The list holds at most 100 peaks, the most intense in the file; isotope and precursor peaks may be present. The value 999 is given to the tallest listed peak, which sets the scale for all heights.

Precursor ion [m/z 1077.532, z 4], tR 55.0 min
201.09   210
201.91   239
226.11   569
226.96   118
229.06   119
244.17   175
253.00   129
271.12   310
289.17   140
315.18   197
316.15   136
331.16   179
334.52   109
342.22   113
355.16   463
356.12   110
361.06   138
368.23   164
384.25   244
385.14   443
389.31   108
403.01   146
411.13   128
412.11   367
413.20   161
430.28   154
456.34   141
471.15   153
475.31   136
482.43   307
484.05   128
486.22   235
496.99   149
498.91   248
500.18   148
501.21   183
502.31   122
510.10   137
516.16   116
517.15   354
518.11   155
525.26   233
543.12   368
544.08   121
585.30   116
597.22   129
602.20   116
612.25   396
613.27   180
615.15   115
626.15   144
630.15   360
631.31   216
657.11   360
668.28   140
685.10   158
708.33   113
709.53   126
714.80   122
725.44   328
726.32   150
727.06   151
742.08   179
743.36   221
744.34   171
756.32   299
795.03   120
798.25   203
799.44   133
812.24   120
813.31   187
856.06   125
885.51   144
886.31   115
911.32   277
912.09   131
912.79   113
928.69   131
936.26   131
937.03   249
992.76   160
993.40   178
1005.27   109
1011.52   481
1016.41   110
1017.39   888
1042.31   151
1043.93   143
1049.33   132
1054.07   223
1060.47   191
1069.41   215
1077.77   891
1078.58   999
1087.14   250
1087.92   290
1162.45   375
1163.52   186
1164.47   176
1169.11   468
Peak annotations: 385.14 = y3 +PLR | 486.22 = y4 +T | 543.12 = y5 +G | 657.11 = y6 +N | 756.32 = y7 +V | 885.51 = y8 +E | 1162.45 = y10 +NY | 1087.14 = y20^2 | 201.91 = b2 +NS | 517.15 = b5 +SID | 630.15 = b6 +I | 743.36 = b7 +L | 1016.41 = b10 +SVS | 813.31 = b8-NH3 | 602.20 = a6 | 518.11 = b5 13C | 544.08 = y5 13C | 1163.52 = y10 13C
Leading candidate: NSSIDILSVSDQPQEGITSYSTLGLSDHSINYEVNGTPLR [90%]
PTMs: none; Chemical formula: C184H292N50O69; Calculated mass: 4306.0877 Da; Cleavages seen: 13 of 39; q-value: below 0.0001; Organism: Bacillus subtilis; Neutral mass: 4306.099 Da; Stretches of unproven order: N1-S2, S3-D5, S8-S10, D11-Y20, S21-I30, N31-Y32, P38-R40

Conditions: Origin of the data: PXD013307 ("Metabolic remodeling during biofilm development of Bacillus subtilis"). Taxonomy: Bacillus subtilis subsp. subtilis NCIB 3610 = ATCC 6051 = DSM 10. Conditions of this sample: strain: NCIB 3610; material: pellicle biofilm cells; time: 32 h. The digestion used trypsin. For these spectra the fragmentation method was HCD. Low-resolution MS/MS; allow 0.5 m/z on fragment masses.